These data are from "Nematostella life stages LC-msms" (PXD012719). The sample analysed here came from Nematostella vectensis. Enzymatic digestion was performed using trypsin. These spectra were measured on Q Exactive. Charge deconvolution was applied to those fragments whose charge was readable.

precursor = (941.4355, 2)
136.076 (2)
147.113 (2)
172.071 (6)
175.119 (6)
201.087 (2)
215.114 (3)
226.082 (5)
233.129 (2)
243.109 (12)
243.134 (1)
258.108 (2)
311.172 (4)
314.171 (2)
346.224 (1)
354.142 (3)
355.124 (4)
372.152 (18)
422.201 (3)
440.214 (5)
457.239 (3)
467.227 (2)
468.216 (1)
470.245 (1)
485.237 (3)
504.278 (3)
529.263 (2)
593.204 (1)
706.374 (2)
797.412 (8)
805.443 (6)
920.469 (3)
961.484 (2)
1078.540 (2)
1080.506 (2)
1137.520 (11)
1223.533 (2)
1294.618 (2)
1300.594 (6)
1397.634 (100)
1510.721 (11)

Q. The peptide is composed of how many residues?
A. It contains 17 residues.

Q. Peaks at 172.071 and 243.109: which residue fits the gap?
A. It works out to 71.038, which fits alanine (A) (residue mass 71.037).

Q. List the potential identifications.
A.
  NGAELPYGC[Carbamidomethyl]DSTLTIDR, confident

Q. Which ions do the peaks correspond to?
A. 136.08 immonium Y | 172.07 b(2) | 175.12 y(1) | 201.09 AE internal | 215.11 a(3) | 226.08 b(3)-NH3 | 243.11 b(3) | 243.13 EL internal | 258.11 GAE internal | 314.17 AEL internal | 354.14 b(4)-H2O | 355.12 b(4)-NH3 | 372.15 b(4) | 457.24 a(5) | 467.23 b(5)-H2O | 485.24 b(5) | 504.28 y(4) | 593.20 PYGC[Carbamidomethyl]D internal | 805.44 y(7) | 920.47 y(8) | 1080.51 y(9) | 1137.52 y(10) | 1300.59 y(11) | 1397.63 y(12) | 1510.72 y(13)

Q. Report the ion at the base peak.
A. The peak at m/z 1397.634 comes from y(12), that is, the last 12 residues (PYGCDSTLTIDR), charge 1+.